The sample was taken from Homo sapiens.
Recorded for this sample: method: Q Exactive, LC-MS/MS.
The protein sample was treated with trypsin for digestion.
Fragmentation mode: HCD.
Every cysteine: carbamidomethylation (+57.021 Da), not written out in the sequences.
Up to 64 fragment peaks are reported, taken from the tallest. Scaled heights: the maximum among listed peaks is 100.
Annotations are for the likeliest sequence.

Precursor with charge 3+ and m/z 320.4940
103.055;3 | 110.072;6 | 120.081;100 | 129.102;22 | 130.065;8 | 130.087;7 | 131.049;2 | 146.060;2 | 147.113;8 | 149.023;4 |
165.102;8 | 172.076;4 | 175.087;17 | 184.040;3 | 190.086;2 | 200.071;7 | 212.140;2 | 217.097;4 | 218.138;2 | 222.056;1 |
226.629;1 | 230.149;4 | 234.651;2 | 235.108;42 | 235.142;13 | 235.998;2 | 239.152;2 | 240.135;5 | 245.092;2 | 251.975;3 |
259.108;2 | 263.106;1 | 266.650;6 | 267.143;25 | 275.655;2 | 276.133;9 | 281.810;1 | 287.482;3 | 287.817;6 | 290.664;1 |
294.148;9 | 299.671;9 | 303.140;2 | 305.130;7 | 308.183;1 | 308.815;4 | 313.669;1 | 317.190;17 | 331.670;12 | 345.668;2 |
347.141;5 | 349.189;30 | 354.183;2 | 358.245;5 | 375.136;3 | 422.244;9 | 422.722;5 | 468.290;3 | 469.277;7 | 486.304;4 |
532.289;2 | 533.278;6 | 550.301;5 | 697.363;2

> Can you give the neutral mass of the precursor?
In daltons, 958.460, from (m/z − 1.00728) × 3.

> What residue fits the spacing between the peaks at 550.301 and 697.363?
Gap of 147.062 observed, consistent with residue mass 147.068 for phenylalanine (F).

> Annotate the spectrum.
147.11,y1+
294.15,y2+
422.24,y3+
550.30,y4+
275.66,y4++
697.36,y5+
349.19,y5++
422.72,y6++
263.11,b2+
129.10,y1-H2O+
130.09,y1-NH3+
230.15,y2-CH4SO+
358.25,y3-CH4SO+
486.30,y4-CH4SO+
532.29,y4-H2O+
533.28,y4-NH3+
267.14,y4-NH3++
317.19,y5-CH4SO++
245.09,b2-H2O+
235.11,a2+
276.13,internal-FQ
120.08,Imm-F

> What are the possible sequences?
DFFQKM(ox)K
Confidence: 0.99

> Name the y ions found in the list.
y1, y2, y3, y4, y5 and y6.